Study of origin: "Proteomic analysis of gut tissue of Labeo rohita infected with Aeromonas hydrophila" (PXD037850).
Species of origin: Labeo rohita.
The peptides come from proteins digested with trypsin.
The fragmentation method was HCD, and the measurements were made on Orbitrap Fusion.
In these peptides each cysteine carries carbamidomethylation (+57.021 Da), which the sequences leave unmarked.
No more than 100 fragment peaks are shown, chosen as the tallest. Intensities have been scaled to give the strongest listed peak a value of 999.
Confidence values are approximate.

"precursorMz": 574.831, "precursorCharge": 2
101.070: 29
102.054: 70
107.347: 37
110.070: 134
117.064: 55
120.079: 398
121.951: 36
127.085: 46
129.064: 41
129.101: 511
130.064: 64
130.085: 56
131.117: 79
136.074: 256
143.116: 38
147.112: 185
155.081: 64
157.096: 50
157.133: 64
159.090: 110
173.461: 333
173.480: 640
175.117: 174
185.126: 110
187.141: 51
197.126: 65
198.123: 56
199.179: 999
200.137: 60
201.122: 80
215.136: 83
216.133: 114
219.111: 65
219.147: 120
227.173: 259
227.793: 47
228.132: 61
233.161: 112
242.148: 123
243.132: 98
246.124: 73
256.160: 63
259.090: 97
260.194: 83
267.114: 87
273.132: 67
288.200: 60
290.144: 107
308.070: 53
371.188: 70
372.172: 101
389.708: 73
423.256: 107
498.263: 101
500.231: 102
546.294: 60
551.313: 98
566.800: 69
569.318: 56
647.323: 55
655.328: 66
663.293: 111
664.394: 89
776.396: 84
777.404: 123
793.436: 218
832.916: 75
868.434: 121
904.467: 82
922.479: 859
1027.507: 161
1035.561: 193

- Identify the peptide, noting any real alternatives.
  IIEEIQYLK (99%)

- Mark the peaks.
  - a2, 199.18
- y7, 922.48
- y1-H2O, 129.10
- b2, 227.17
- Y immonium, 136.07
- y6, 793.44
- y8, 1035.56
- y1, 147.11
- y3, 423.26
- int EEIQ, 500.23
- int IEE, 372.17
- y4, 551.31
- y5, 664.39
- y2, 260.19
- y7-H2O, 904.47
- E immonium, 102.05
- int EIQ, 371.19
- y1-NH3, 130.09
- Q immonium, 101.07

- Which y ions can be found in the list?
  y1, y2, y3, y4, y5, y6, y7 and y8.

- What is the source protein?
  Cytochrome P450 2K1 (H4Q32_027414, A0ABQ8MVK4), residues 157 to 165; the same sequence is also encoded elsewhere (other genes: 6).

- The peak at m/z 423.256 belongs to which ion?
  The identity of the m/z 423.256 peak is y3: the last 3 residues (YLK), charge 1+.

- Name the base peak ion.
  m/z 199.179 is a2: the first 2 residues (II), charge 1+, minus CO.